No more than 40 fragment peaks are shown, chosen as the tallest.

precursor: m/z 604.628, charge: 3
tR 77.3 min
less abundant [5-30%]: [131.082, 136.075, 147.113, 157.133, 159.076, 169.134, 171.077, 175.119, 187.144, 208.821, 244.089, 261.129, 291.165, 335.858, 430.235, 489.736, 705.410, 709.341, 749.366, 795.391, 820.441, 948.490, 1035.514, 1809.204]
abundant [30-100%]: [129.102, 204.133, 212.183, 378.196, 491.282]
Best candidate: ASTEQM(ox)ISGADTLLSSGK
Certainty: almost certain, 99%
Modified residues: oxidation on M6
Formula: C73H126N20O31S
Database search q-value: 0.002
Neutral mass: 1810.862 Da
Order taken from the database: A1-S2, T3-I7, G9-A10, T12-L13
Fragment ions:
- y1, 147.11
- y2, 204.13
- y3, 291.17
- y4, 378.20
- y5, 491.28
- y7, 705.41
- y8, 820.44
- y10, 948.49
- y11, 1035.51
- b2, 159.08
- y1-H2O, 129.10
- a2, 131.08

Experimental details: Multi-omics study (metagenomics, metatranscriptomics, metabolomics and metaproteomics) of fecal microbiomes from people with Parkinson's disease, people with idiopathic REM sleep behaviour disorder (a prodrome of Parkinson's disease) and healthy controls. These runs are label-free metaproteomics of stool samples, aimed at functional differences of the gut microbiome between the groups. Sample details: organism: human gut metagenome; material: feces; clinical group: idiopathic REM sleep behaviour disorder. The proteins underwent trypsin digestion. Tandem mass spectra were obtained on Q Exactive HF.